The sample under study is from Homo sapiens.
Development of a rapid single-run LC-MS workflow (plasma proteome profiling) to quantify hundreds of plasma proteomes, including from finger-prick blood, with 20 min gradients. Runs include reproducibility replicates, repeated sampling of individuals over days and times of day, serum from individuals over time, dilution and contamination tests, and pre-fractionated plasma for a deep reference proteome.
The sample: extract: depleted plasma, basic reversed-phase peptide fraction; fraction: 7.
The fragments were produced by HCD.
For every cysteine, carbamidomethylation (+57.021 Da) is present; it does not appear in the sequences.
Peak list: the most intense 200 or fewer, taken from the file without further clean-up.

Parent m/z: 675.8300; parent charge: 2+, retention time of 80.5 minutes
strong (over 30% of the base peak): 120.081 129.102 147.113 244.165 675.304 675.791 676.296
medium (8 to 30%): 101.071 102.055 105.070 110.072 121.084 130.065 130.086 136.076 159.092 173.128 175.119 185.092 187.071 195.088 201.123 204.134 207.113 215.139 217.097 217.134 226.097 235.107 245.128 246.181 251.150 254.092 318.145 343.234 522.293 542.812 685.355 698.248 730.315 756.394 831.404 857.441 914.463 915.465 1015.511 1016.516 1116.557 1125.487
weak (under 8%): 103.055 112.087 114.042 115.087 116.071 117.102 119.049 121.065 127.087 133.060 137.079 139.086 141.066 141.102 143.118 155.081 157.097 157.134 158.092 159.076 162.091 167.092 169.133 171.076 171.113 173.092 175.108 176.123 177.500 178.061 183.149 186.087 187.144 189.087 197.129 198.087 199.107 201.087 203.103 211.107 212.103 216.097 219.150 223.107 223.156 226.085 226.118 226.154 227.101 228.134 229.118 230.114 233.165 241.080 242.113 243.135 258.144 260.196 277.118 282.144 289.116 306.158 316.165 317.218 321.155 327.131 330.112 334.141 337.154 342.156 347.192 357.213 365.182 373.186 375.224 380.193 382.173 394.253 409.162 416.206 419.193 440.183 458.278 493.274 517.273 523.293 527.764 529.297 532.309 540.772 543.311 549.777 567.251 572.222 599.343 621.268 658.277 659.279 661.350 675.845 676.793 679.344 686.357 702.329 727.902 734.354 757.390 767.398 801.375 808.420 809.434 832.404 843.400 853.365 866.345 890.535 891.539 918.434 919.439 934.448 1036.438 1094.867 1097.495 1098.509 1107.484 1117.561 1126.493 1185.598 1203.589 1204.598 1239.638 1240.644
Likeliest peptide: FSTTGTAYFEVK
Confidence in the match: confident, 99%
Mods: none; Elemental formula: C63H91N13O20; Monoisotopic mass: 1349.6503 Da; Precursor error: -3.6 ppm; Backbone bonds with an ion: 11 of 11; Protein: Complement C5 (C5, P01031); Protein's organism: Homo sapiens; Measured neutral mass: 1349.645 Da
Explained peaks:
y1 +K 147.11
y2 +V 246.18
y3 +E 375.22
y4 +F 522.29
y5 +Y 685.36
y6 +A 756.39
y7 +T 857.44
y8 +G 914.46
y9 +T 1015.51
y10 +T 1116.56
y11 +S 1203.59
b2 +FS 235.11
y1-18 129.10
y1-17 130.09
y3-18 357.21
y10-18^2 549.78
b2-18 217.10
b3-18 318.15
b4-18 419.19
a2 207.11
GTA-18 internal 212.10
GTA internal 230.11
AYF internal 382.17
YFE internal 440.18
Imm-E 102.06
Imm-F 120.08
Imm-Y 136.08
Imm-F iso1 121.08
Imm-Y iso1 137.08
y4 iso1 523.29
y5 iso1 686.36
y6 iso1 757.39
y8 iso1 915.47
y9 iso1 1016.52
y10 iso1 1117.56
y11 iso1 1204.60